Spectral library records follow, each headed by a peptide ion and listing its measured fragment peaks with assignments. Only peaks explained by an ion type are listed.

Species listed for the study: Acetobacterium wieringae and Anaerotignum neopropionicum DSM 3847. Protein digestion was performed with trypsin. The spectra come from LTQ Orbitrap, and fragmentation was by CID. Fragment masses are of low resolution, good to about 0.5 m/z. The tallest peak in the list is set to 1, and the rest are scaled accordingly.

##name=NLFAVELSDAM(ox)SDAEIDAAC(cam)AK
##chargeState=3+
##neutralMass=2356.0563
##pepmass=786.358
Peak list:
- 378.11|0.42 "y3"
- 520.42|0.29 "y5"
- 545.24|0.54 "b5"
- 635.34|0.98 "y6"
- 684.61|0.34 "y13^2"
- 705.12|0.31 "b13^2"
- 740.70|0.36 "b14^2"
- 742.39|1.00 "y14^2"
- 748.23|0.82 "y7"
- 769.36|0.84 "b7-18"
- 805.42|0.40 "b15^2"
- 842.54|0.50 "y16^2"
- 877.28|0.34 "y8"
- 906.86|0.31 "y17^2"
- 948.59|0.47 "y9"
- 956.29|0.48 "y18^2"
- 990.30|0.90 "b19^2"
- 1065.24|0.40 "y20^2"
- 1106.05|0.31 "b21^2"
- 1150.58|0.47 "y11"
- 1609.61|0.62 "b15"
END
Match probability: 99%

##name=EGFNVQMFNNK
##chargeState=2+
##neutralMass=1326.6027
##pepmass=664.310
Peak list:
- 375.25|0.21 "y3"
- 430.17|0.14 "b4-18"
- 522.26|0.52 "y4"
- 529.26|0.99 "b5-18"
- 653.33|0.50 "y5"
- 781.30|1.00 "y6"
- 788.25|0.41 "b7-18"
- 789.09|0.14 "b7-18 iso1"
- 880.25|0.14 "y7"
- 994.40|0.10 "y8"
END
Match probability: 99%

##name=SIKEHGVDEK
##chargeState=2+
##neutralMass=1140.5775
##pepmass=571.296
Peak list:
- 173.12|0.03 "a2"
- 258.15|0.26 "y2-18"
- 276.24|0.26 "y2"
- 391.30|0.05 "y3"
- 440.26|0.04 "b4-18"
- 458.40|0.07 "b4"
- 471.45|0.35 "y8^2"
- 547.26|0.10 "y5"
- 562.54|0.46 "p-18^2"
- 595.45|0.08 "b5"
- 652.39|0.03 "b6"
- 666.40|0.16 "y6-18"
- 684.30|0.24 "y6"
- 685.48|0.03 "y6 iso1"
- 751.54|0.10 "b7"
- 752.69|0.02 "b7 iso1"
- 795.48|0.11 "y7-18"
- 813.32|0.21 "y7"
- 814.49|0.03 "y7 iso1"
- 848.35|0.08 "b8-18"
- 866.51|1.00 "b8"
- 867.53|0.18 "b8 iso1"
- 941.45|0.16 "y8"
- 942.58|0.03 "y8 iso1"
- 995.41|0.14 "b9"
END
Match probability: 99%

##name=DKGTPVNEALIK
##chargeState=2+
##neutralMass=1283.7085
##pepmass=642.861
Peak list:
- 226.20|0.09 "b2-18"
- 244.12|0.04 "b2"
- 384.25|0.18 "b4-18"
- 402.35|0.14 "b4"
- 442.41|0.10 "y8^2"
- 576.41|0.05 "y11-18^2"
- 585.41|0.22 "y11^2"
- 634.10|0.87 "p-18^2"
- 687.36|0.05 "y6"
- 841.40|0.04 "b8"
- 883.39|1.00 "y8"
- 984.46|0.09 "y9"
- 1023.43|0.06 "y10-18"
- 1025.38|0.11 "b10"
- 1041.53|0.49 "y10"
- 1042.64|0.04 "y10 iso1"
- 1120.63|0.04 "b11-18"
- 1138.65|0.10 "b11"
END
Match probability: 99%